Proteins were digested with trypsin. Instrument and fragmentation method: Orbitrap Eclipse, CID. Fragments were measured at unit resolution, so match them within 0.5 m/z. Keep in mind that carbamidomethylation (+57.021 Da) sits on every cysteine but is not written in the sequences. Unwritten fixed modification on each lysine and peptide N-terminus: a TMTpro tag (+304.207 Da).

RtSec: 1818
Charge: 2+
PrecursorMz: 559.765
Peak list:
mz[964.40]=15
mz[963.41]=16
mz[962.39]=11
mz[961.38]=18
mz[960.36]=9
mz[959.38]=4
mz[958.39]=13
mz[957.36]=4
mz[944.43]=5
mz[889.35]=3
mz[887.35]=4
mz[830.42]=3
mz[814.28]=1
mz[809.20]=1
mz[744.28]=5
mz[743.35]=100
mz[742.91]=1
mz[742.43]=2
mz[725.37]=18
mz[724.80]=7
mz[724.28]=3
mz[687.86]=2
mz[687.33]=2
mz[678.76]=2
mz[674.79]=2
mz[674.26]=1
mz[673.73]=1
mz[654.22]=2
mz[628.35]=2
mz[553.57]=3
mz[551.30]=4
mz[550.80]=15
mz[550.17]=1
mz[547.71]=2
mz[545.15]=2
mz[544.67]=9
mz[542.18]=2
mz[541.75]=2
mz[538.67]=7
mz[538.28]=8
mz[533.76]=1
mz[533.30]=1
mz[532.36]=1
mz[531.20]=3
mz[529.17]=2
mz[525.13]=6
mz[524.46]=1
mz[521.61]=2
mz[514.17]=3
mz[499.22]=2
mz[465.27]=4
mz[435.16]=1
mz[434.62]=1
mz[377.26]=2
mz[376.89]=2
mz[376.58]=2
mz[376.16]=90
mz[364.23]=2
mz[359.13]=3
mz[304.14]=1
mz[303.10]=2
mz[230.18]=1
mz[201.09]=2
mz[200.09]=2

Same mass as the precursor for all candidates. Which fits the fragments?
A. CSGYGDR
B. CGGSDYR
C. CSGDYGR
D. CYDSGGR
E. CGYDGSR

Answer: D

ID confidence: secure
Peak identities:
359.13 y4-NH3
376.16 y4
465.27 b1
550.80 precursor-H2O++
725.37 b3-H2O
743.35 b3
744.28 b3 M+1
830.42 b4
887.35 b5
944.43 b6